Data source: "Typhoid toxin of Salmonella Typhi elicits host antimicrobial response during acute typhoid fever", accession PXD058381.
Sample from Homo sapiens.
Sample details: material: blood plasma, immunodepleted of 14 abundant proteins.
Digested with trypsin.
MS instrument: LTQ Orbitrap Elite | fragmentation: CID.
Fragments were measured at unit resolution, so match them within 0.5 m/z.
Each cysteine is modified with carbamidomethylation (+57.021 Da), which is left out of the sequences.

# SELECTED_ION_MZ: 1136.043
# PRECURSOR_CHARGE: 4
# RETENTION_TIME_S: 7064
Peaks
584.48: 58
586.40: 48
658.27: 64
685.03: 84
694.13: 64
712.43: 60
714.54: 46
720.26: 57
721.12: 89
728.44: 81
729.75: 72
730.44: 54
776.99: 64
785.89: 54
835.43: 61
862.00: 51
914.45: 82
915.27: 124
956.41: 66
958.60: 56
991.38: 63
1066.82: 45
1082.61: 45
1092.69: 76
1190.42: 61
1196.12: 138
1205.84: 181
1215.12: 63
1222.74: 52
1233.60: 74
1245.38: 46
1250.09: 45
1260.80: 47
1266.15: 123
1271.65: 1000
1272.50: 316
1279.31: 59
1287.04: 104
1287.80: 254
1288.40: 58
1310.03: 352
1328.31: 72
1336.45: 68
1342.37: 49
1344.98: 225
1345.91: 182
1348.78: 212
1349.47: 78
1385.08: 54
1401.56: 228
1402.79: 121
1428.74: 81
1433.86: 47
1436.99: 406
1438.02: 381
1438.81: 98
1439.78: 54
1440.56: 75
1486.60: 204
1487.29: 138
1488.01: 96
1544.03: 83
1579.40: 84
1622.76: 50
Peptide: QPNCDDPETEEAALVAIDYINQNLPWGYKHTLNQIDEVK (probable)
PTMs: only the fixed ones; Calculated mass: 4540.1493 Da; Matched intensity: 46%; Bonds covered: 11 of 38; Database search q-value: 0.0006; Protein's organism: Homo sapiens
Matched peaks: y(5)-NH3 at 586.40; b(6) at 730.44; y(15)²⁺ at 914.45; b(8) at 956.41; y(8) at 958.60; y(31)³⁺ at 1196.12; y(20)²⁺ at 1205.84; y(33)³⁺ at 1271.65; y(21)²⁺ at 1287.04; y(34)³⁺ at 1310.03; y(22)²⁺ at 1344.98; b(24)-H2O²⁺ at 1348.78; y(23)²⁺ or y(36)³⁺ at 1401.56; y(24)²⁺ at 1436.99; b(13)-NH3 at 1440.56; y(25)²⁺ at 1486.60; y(12) at 1488.01